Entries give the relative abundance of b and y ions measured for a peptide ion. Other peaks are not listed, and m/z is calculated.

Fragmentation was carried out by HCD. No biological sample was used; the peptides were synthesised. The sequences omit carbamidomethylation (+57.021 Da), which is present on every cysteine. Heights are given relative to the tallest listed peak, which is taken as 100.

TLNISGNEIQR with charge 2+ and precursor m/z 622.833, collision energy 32
175.119	9 [y1+]
215.139	30 [b2+]
303.178	4 [y2+]
329.182	34 [b3+]
416.262	6 [y3+]
442.266	3 [b4+]
458.746	1 [y8++]
515.767	1 [y9++]
529.298	1 [b5+]
545.304	4 [y4+]
586.320	1 [b6+]
659.347	5 [y5+]
716.369	32 [y6+]
803.401	100 [y7+]
916.485	23 [y8+]
1030.528	48 [y9+]

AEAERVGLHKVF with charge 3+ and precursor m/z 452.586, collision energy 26
166.086	32 [y1+]
201.087	21 [b2+]
265.155	3 [y2+]
265.658	2 [y4++]
272.124	1 [b3+]
357.182	1 [b7++]
393.250	4 [y3+]
530.309	3 [y4+]
542.817	9 [y9++]
546.301	7 [b10++]
578.335	100 [y10++]
595.836	7 [b11++]
642.857	24 [y11++]
713.358	2 [b7+]
826.442	2 [b8+]

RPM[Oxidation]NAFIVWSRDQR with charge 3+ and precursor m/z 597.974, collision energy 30
175.119	7 [y1+]
201.102	1 [b3++]
293.642	1 [b5++]
303.178	100 [y2+]
367.176	1 [b6++]
401.197	1 [b3+]
418.204	2 [y3+]
423.718	1 [b7++]
424.212	1 [y6++]
473.252	1 [b8++]
473.746	1 [y7++]
566.292	2 [b9++]
586.277	4 [b5+]
687.859	2 [b11++]
696.363	1 [y11++]
733.345	6 [b6+]
745.372	95 [b12++]
809.401	3 [b13++]
818.407	6 [y13++]
846.429	5 [b7+]
945.497	3 [b8+]
946.485	2 [y7+]

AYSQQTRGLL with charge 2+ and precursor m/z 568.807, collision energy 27
132.102	8 [y1+]
235.108	30 [b2+]
245.186	2 [y2+]
302.207	1 [y3+]
322.140	7 [b3+]
408.240	3 [y7++]
446.717	4 [b8++]
450.198	2 [b4+]
451.756	11 [y8++]
458.309	7 [y4+]
503.259	4 [b9++]
533.288	5 [y9++]
559.356	26 [y5+]
578.257	3 [b5+]
679.305	1 [b6+]
687.415	45 [y6+]
815.473	22 [y7+]
835.406	7 [b7+]
892.427	15 [b8+]
902.505	100 [y8+]
1005.511	10 [b9+]
1065.569	2 [y9+]

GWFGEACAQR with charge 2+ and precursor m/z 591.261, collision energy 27
175.119	9 [y1+]
244.108	77 [b2+]
303.178	5 [y2+]
374.215	9 [y3+]
391.176	8 [b3+]
448.198	4 [b4+]
469.711	40 [y8++]
562.751	2 [y9++]
577.241	4 [b5+]
605.282	36 [y5+]
648.278	2 [b6+]
734.325	19 [y6+]
791.346	100 [y7+]
938.415	73 [y8+]

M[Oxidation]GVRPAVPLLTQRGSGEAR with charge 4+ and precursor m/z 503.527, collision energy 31
175.119	6 [y1+]
246.156	13 [y2+]
314.665	9 [b6++]
364.200	3 [b7++]
412.726	4 [b8++]
428.905	38 [y12+++]
430.720	4 [y8++]
432.220	2 [y4+]
460.234	2 [b4+]
481.244	20 [y9++]
537.786	62 [y10++]
576.274	3 [y6+]
594.328	38 [y11++]
603.015	2 [y17+++]
622.022	9 [y18+++]
628.324	25 [b6+]
642.855	100 [y12++]
692.389	1 [y13++]
727.392	35 [b7+]
776.434	1 [y15++]
937.529	1 [b9+]

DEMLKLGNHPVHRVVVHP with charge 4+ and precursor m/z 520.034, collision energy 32
116.071	100 [y1+]
245.077	50 [b2+]
253.130	5 [y2+]
347.210	9 [y9+++]
376.117	14 [b3+]
392.896	3 [y10+++]
449.918	4 [y12+++]
471.785	11 [y8++]
487.613	7 [y13+++]
489.201	3 [b4+]
530.311	19 [y14+++]
550.335	3 [y5+]
568.006	12 [y15+++]
575.979	7 [b15+++]
588.841	4 [y10++]
609.002	10 [b16+++]
611.686	27 [y16+++]
654.688	14 [b17+++]
654.700	14 [y17+++]
674.373	14 [y12++]
730.380	2 [b6+]
730.915	13 [y13++]
794.963	7 [y14++]
863.464	6 [b15++]
901.445	2 [b8+]
912.999	8 [b16++]
1038.504	3 [b9+]